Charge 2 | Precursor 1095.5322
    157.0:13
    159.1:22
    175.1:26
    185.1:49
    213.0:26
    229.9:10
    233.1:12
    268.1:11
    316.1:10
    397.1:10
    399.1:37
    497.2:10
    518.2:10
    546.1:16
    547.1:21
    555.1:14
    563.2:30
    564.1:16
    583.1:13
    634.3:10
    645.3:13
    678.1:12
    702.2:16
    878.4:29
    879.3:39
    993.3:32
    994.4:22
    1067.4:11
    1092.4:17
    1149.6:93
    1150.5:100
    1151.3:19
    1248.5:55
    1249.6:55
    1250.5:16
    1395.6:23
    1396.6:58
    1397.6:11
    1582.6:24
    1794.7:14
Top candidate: IVPSPDWFVGVDSLDLC(cam)DR 99%
Calculated mass: 2189.0463 Da
Matched intensity: 47%
Precursor neutral mass: 2189.050 Da
Residues whose order the peaks leave open: I1-V2, P3-S4, P5-W7, S13-L14, L16-D18
Annotated peaks: {"y1-H2O": 157.0, "Imm-W": 159.1, "y1": 175.1, "a2": 185.1, "b2": 213.0, "b4": 397.1, "y9++": 547.1, "y4": 563.2, "y5": 678.1, "y7": 878.4, "y8": 993.3, "y8 iso1": 994.4, "y9": 1092.4, "y10": 1149.6, "y11": 1248.5, "y12": 1395.6}

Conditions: Digestion protease: trypsin. Fragmentation technique: HCD. Fragment masses are of low resolution, good to about 0.5 m/z.